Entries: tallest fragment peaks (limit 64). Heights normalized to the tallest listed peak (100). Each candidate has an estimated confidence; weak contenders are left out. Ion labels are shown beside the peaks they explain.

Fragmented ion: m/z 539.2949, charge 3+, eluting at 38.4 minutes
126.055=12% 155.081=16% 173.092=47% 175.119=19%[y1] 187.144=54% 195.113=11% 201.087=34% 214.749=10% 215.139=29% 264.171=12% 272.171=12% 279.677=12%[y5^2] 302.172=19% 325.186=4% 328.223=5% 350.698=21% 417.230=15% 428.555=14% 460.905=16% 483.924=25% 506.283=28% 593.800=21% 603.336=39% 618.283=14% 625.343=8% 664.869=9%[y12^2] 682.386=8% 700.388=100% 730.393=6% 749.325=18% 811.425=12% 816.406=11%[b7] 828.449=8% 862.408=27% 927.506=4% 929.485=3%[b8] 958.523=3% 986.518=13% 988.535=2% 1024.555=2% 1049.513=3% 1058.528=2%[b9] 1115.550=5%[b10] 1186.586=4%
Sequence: MRLEASQLEGVARR, 90%
Formula: C66H118N24O21S; Precursor mass error: +0.3 ppm; Matched intensity: 8%; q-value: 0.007; Observed mass: 1614.863 Da; Residues the ladder does not order: M1-R2, L3-Q7, V11-R13
Probably mixed in: AEEQGAPRPLHPPPPPPVQPPPHPR/5 at m/z 539.89, with 201.087 = b2, 272.171 = y2, 506.283 = y4, 603.336 = y5, 700.388 = y6, 828.449 = y7

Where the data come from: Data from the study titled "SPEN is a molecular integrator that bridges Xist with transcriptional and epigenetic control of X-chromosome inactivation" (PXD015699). Taxon: Mus musculus. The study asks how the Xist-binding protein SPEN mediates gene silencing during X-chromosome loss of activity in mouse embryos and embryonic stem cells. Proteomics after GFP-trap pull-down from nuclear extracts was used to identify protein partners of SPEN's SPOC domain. Sample conditions: material: nuclear extract; extract: GFP-trap immunoprecipitate. Proteolytic enzyme: trypsin. Mass spectrometer: Q Exactive HF-X. Fragmentation method: HCD.